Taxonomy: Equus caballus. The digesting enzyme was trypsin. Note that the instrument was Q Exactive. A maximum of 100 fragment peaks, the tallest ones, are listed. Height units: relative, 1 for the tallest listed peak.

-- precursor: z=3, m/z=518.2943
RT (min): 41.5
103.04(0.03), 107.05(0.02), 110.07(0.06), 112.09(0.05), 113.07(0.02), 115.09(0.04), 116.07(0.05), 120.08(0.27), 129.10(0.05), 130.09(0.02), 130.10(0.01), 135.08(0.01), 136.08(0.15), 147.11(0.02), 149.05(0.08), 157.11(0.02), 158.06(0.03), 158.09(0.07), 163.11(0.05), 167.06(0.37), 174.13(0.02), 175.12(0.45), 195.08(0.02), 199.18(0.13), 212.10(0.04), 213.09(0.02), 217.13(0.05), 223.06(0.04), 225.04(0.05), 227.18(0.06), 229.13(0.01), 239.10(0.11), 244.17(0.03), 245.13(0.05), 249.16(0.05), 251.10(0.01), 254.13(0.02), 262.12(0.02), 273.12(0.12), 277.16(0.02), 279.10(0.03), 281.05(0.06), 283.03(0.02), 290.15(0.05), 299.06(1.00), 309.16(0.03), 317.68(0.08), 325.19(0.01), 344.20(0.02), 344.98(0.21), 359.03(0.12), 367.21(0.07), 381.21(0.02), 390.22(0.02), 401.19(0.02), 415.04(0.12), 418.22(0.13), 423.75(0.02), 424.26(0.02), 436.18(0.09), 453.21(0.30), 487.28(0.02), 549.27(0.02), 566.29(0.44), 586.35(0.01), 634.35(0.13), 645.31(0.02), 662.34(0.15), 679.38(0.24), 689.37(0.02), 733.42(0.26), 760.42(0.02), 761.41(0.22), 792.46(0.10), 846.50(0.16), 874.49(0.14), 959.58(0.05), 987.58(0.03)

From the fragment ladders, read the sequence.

The neutral mass is 1551.861 Da for the 3+ precursor at m/z 518.2943.

y ions, from the C-terminus, starting at water plus a proton (19.018):
y1 175.12: +156.10 = R
y2 290.15: +115.03 = D
y3 453.21: +163.06 = Y
y4 566.29: +113.08 = L/I
y5 679.38: +113.09 = L/I
y6 792.46: +113.08 = L/I
MH+ - last y ion: 760.41 = an unresolved gap

b series, N-terminal end first, starting from the mass of a proton (1.007):
b2 262.12: +261.11 = a gap that may be F + N (this step gives no order)
b3 418.22: +156.10 = R
b5 662.34: +244.12 = a gap that may be F + P, or L/I + M (this step gives no order)
b6 761.41: +99.07 = V
b7 874.49: +113.08 = L/I
b8 987.58: +113.09 = L/I

Partial sequence: [gap 261.11]R[gap 244.12]VLLLYDR. L stands for leucine or isoleucine, which have the same mass.

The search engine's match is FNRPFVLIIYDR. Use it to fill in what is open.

FN weighs 261.111, for the gap of 261.11.
PF weighs 244.121, for the gap of 244.12.
The whole peptide comes to 1551.856 Da, against 1551.861 measured.

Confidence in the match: secure
Peak assignments:
imm. R-NH3	112.09
imm. F	120.08
imm. Y	136.08
y1-H2O	157.11
y1-NH3	158.09
y1	175.12
int(LI-CO)	199.18
int(PF-CO)	217.13
int(LI)	227.18
int(PF)	245.13
int(IY-CO)	249.16
int(YD-CO)	251.10
b2	262.12
y2-NH3	273.12
int(IY)	277.16
int(YD)	279.10
y2	290.15
int(PFV)	344.20
b6^2+	381.21
a3	390.22
b3-NH3	401.19
b3	418.22
y3-NH3	436.18
y3	453.21
y4-NH3	549.27
y4	566.29
a5	634.35
b5-NH3	645.31
b5	662.34
y5	679.38
a6	733.42
b6	761.41
y6	792.46
a7	846.50
b7	874.49
a8	959.58
b8	987.58